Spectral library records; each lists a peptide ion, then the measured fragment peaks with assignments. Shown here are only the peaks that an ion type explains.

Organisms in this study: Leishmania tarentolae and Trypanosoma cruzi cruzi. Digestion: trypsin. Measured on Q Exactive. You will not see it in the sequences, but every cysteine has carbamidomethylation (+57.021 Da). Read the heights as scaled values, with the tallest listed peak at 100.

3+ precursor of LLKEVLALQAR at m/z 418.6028
175.119 23 y1
199.179 21 a2
246.155 21 y2
374.215 100 y3
484.311 15 b4
487.297 72 y4
558.334 87 y5
583.381 23 b5
671.420 19 y6
How sure: 99%